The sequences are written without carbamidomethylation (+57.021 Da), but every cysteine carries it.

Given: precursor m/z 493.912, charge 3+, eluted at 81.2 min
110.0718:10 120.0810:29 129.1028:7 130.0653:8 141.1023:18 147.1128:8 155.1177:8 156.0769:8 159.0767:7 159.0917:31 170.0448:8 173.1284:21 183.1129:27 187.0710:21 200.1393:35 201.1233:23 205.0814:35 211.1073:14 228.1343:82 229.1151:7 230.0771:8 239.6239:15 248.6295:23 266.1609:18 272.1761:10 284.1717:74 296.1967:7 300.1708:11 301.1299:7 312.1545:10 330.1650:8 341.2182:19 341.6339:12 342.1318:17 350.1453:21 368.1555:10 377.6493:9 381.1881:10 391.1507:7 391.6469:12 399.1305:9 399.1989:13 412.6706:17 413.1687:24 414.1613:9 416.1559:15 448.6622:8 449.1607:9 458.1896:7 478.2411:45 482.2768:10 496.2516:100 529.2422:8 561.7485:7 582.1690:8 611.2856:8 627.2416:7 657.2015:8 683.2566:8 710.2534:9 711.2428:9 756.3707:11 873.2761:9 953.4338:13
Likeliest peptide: INIWNDLDPN[Deamidated]HK [99%]
Modified residues: deamidation on N10
Formula: C66H98N18O21
Backbone bonds with an ion: 8 of 11
Precursor neutral mass: 1478.714 Da
Stretches of unproven order: I1-N2, N5-D6, L7-D8
Annotation: 147.1128 = y(1) | 284.1717 = y(2) | 399.1989 = y(3) | 496.2516 = y(4) | 248.6295 = y(4)²⁺ | 953.4338 = y(8) | 228.1343 = b(2) | 341.2182 = b(3) | 756.3707 = b(6) | 129.1028 = y(1)-H2O | 266.1609 = y(2)-H2O | 381.1881 = y(3)-H2O | 478.2411 = y(4)-H2O | 561.7485 = y(9)-NH3²⁺ | 211.1073 = b(2)-NH3 | 200.1393 = a(2) | 230.0771 = internal ND | 272.1761 = internal IW-CO | 300.1708 = internal IW | 301.1299 = internal WN | 350.1453 = internal PN[Deamidated]H | 416.1559 = internal WND | 458.1896 = internal NDLD | 529.2422 = internal IWND | 110.0718 = H immonium | 159.0917 = W immonium

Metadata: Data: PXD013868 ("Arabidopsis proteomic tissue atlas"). The sample is from Arabidopsis thaliana. Sample conditions: strain: Columbia-0; genotype: wild type. Digest: trypsin. The mass spectrometer used was Q Exactive HF, with HCD as the fragmentation method.